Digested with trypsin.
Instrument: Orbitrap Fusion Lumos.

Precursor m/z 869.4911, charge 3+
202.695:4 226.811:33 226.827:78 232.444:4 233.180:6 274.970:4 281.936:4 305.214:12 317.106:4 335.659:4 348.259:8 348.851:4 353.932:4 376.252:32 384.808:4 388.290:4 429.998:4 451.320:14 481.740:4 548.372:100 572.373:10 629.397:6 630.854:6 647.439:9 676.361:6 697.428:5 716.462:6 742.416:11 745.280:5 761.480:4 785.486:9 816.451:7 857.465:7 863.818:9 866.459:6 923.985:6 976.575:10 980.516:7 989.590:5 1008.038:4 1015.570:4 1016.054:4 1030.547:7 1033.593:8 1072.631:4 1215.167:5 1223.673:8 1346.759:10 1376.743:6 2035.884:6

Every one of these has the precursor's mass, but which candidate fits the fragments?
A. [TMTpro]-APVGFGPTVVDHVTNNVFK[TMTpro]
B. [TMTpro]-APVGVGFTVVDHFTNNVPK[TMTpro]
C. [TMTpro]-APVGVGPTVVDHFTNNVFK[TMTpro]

[TMTpro]-APVGVGFTVVDHFTNNVPK[TMTpro] (B).

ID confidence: 0.99
Peak identities:
  548.372 y2+
  376.252 b1+
  451.320 y1+
  305.214 whole tag
  742.416 b12++
  572.373 b3+
  1346.759 b11+
  976.575 y6+
  785.486 b6+
  863.818 prec-NH3+++
  647.439 y3+
  348.259 a1+
  1033.593 b8+
  857.465 b14-H2O++
  980.516 b16++
  629.397 b4+
  630.854 y8++
  761.480 y4+